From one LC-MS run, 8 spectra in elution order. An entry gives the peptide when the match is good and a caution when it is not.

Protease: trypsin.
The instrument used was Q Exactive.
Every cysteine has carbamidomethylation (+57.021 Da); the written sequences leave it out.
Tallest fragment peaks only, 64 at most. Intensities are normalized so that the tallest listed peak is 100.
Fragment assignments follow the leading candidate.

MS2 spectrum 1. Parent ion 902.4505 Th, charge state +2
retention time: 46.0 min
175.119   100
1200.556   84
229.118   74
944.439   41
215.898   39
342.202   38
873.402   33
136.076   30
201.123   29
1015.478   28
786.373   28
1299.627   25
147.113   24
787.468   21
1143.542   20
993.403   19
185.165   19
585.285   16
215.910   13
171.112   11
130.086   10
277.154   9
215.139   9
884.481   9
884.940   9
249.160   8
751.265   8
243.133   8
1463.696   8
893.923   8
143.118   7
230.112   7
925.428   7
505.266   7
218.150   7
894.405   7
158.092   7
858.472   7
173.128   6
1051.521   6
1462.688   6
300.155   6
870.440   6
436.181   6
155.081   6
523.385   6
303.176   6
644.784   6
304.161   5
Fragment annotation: 175.119: y1, 304.161: y2, 786.373: y6, 873.402: y7, 944.439: y8, 1015.478: y9, 1143.542: y10, 1200.556: y11, 1299.627: y12, 1462.688: y13, 229.118: b2, 342.202: b3, 505.266: b4, 158.092: y1-NH3, 201.123: a2, 215.139: internal-EI-CO, 230.112: internal-AAS, 243.133: internal-EI, 249.160: internal-IY-CO, 277.154: internal-IY, 136.076: imm(Y), 1463.696: y13 M+1
Proposed sequence: VEIYVGQAASPEQQQ(deam)R
Probability correct: 40%
Other candidates: VEIYVGQAASPEQQ(deam)QR (prob. 35%); VEIYVGQAASPEQ(deam)QQR (prob. 20%)

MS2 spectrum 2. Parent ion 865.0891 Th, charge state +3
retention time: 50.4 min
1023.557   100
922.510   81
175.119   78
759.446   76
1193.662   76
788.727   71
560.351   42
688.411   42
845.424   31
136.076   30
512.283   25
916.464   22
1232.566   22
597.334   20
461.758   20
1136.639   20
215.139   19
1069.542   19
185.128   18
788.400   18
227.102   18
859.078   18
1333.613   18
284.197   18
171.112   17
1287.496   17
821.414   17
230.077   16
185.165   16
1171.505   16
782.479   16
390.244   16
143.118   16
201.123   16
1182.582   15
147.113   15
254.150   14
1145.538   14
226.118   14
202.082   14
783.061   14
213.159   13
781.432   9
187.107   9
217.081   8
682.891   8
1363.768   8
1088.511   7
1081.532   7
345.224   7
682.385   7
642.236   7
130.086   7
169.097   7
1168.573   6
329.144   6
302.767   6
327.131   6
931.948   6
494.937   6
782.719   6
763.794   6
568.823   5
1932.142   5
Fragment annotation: 175.119: y1, 390.244: y3, 560.351: y5, 688.411: y6, 759.446: y7, 922.510: y8, 461.758: y8^2+, 1023.557: y9, 512.283: y9^2+, 1136.639: y10, 568.823: y10^2+, 1193.662: y11, 597.334: y11^2+, 1363.768: y13, 682.385: y13^2+, 1069.542: y20^2+, 1182.582: y22^2+, 788.727: y22^3+, 230.077: b2, 327.131: b3, 642.236: b6, 1287.496: b12, 202.082: a2, 859.078: precursor-H2O^3+, 143.118: internal-GI-CO, 171.112: internal-GI, 201.123: internal-LS, 215.139: internal-LT, 217.081: internal-N(deam)T, 227.102: internal-PQ(deam), 284.197: internal-IGL, 136.076: imm(Y), 682.891: y13^2+ M+1
Proposed sequence: NDPQ(deam)GEKN(deam)TEDGIGLTYAQGLSKR
Probability correct: 95%
Other candidates: none
Modified residues: deamidation on Q4 and deamidation on N8; Calculated mass: 2592.2304 Da; Cleavages seen: 15 of 23; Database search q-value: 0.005

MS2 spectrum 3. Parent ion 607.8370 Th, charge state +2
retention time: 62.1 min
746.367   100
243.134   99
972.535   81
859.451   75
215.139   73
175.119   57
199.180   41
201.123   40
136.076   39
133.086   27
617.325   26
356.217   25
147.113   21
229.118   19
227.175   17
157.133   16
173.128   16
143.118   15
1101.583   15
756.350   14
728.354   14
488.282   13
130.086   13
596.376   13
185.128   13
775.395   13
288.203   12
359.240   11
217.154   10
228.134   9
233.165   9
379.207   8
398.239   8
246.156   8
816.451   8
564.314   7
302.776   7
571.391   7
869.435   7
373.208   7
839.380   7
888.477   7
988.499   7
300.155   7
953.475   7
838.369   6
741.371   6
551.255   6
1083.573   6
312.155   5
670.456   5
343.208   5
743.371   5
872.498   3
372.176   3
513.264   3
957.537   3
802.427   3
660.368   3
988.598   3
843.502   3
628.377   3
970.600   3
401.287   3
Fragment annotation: 175.119: y1, 246.156: y2, 359.240: y3, 488.282: y4, 617.325: y5, 746.367: y6, 859.451: y7, 972.535: y8, 1101.583: y9, 243.134: b2, 356.217: b3, 728.354: y6-H2O, 1083.573: y9-H2O, 215.139: a2, 157.133: internal-IA-CO, 185.128: internal-IA, 199.180: internal-LI-CO, 227.175: internal-LI, 372.176: internal-IEQ(deam)
Proposed sequence: LELIEQ(deam)EIAR
Probability correct: 99%
Other candidates: none
Modified residues: deamidation on Q6; Calculated mass: 1213.6554 Da; Cleavages seen: 9 of 9; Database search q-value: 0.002

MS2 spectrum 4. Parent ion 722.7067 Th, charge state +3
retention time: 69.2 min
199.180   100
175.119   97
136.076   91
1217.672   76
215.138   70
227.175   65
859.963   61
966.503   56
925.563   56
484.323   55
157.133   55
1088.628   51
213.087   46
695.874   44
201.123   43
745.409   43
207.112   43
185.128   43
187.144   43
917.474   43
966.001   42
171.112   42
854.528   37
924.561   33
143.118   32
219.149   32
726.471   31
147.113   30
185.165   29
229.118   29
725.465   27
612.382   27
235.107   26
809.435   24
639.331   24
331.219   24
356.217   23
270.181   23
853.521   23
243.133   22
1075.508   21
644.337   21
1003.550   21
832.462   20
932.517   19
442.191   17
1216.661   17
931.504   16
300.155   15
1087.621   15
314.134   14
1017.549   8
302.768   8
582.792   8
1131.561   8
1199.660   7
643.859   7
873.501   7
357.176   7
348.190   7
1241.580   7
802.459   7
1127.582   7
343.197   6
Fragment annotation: 175.119: y1, 331.219: y2, 582.792: y9^2+, 639.331: y10^2+, 695.874: y11^2+, 745.409: y12^2+, 809.435: y13^2+, 859.963: y14^2+, 917.474: y15^2+, 966.001: y16^2+, 644.337: y16^3+, 235.107: b2, 207.112: a2, 314.134: internal-PDT, 442.191: internal-PDTQ, 136.076: imm(Y), 966.503: y16^2+ M+1
Proposed sequence: FSPDTQVLLQAEYLNDRR as its M+1 isotope
Probability correct: 99%
Other candidates: none
Modified residues: none; Calculated mass: 2164.0913 Da; Cleavages seen: 10 of 17; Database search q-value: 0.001

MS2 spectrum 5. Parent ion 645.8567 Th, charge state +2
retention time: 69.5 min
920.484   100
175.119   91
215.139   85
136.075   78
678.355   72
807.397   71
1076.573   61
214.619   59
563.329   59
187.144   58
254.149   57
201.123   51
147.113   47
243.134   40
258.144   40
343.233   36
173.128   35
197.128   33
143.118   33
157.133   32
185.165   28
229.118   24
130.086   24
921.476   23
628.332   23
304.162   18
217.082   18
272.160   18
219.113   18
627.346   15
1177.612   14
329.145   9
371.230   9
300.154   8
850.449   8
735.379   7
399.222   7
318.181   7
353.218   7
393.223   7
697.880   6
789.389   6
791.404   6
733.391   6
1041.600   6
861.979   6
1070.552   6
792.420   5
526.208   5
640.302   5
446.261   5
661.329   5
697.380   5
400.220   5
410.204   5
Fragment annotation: 175.119: y1, 393.223: y3, 563.329: y5, 678.355: y6, 807.397: y7, 920.484: y8, 1076.573: y10, 1177.612: y11, 215.139: b2, 272.160: b3, 371.230: b4, 661.329: y6-NH3, 789.389: y7-H2O, 197.128: b2-H2O, 254.149: b3-H2O, 353.218: b4-H2O, 187.144: a2, 343.233: a4, 219.113: internal-FA, 243.134: internal-LE, 258.144: internal-TGV, 318.181: internal-GIF, 399.222: internal-GVLE
Proposed sequence: ITGVLEN(deam)GIFAR
Probability correct: 99%
Other candidates: none
Modified residues: deamidation on N7; Calculated mass: 1289.6980 Da; Cleavages seen: 9 of 11; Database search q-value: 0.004

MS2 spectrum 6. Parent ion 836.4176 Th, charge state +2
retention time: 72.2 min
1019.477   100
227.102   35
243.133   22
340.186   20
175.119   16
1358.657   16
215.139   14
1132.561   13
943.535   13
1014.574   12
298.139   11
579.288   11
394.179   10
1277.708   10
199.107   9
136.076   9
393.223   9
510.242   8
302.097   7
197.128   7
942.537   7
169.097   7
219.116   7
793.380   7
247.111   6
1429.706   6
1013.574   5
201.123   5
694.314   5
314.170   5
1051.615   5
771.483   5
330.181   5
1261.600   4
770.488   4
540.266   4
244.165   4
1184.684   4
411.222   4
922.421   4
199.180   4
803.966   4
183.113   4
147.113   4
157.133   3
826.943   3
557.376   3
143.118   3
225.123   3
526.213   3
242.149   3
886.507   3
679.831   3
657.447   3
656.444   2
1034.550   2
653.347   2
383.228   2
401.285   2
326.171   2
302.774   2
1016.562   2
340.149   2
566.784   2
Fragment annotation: 175.119: y1, 393.223: y3, 579.288: y5, 694.314: y6, 793.380: y7, 922.421: y8, 1019.477: y9, 510.242: y9^2+, 1132.561: y10, 566.784: y10^2+, 1261.600: y11, 1358.657: y12, 679.831: y12^2+, 1429.706: y13, 243.133: b2, 314.170: b3, 411.222: b4, 540.266: b5, 653.347: b6, 225.123: b2-H2O, 215.139: a2, 383.228: a4, 169.097: internal-AP, 199.107: internal-PE-CO, 227.102: internal-PE, 298.139: internal-APE, 302.097: internal-DAD, 326.171: internal-PEV, 340.186: internal-PEL
Proposed sequence: VE(me)APELPEVDADFAR
Probability correct: 90%
Other candidates: none
Modified residues: methylation on E2; Calculated mass: 1670.8152 Da; Cleavages seen: 11 of 14; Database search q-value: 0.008

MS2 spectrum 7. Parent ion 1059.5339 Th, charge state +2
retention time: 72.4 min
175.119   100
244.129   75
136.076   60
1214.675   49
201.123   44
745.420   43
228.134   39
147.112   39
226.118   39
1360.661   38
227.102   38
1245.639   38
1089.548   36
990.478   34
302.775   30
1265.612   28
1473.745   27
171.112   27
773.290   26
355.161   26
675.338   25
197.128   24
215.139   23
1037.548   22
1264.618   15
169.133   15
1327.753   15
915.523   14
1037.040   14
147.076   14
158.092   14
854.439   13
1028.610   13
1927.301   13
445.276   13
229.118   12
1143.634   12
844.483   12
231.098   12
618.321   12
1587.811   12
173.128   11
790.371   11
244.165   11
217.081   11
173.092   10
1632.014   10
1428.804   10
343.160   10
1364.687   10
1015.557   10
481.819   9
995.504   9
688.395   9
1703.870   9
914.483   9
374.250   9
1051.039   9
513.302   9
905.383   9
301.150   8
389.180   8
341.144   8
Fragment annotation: 175.119: y1, 374.250: y3, 618.321: y5, 675.338: y6, 790.371: y7, 990.478: y9, 1089.548: y10, 1245.639: y12, 1360.661: y13, 1473.745: y14, 228.134: b2, 343.160: b3, 158.092: y1-NH3
Proposed sequence: NLDTSLLDGVVTVDGEDAKR as its M+1 isotope
Probability correct: 75%
Other candidates: N(deam)LDTSLLDGVVTVDGEDAKR (prob. 15%)

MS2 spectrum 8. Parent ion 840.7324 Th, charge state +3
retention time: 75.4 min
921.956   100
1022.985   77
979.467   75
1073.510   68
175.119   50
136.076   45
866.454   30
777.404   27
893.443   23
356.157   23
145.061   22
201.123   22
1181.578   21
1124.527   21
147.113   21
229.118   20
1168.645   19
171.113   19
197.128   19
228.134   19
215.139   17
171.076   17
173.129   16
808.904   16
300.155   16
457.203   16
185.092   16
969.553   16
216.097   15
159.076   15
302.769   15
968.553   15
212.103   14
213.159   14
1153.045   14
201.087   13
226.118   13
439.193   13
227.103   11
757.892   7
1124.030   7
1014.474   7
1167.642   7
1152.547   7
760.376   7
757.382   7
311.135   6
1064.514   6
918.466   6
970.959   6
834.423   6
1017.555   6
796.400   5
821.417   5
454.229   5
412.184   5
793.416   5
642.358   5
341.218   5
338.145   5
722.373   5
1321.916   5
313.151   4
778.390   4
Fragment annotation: 175.119: y1, 866.454: y8, 757.382: y13^2+, 821.417: y14^2+, 893.443: y16^2+, 921.956: y17^2+, 979.467: y18^2+, 1022.985: y19^2+, 1073.510: y20^2+, 1124.030: y21^2+, 1152.547: y22^2+, 145.061: b2, 216.097: b3, 970.959: y18-NH3^2+, 1014.474: y19-NH3^2+, 1064.514: y20-H2O^2+, 356.157: b5-H2O, 457.203: b6-H2O, 159.076: internal-GT, 226.118: internal-PGA, 1124.527: y21^2+ M+1, 1153.045: y22^2+ M+1
Proposed sequence: SGAGTTSDGGSQACFRLPGAATFFR as its M+1 isotope
Probability correct: 99%
Other candidates: none
Modified residues: only the fixed ones; Calculated mass: 2518.1659 Da; Cleavages seen: 12 of 24; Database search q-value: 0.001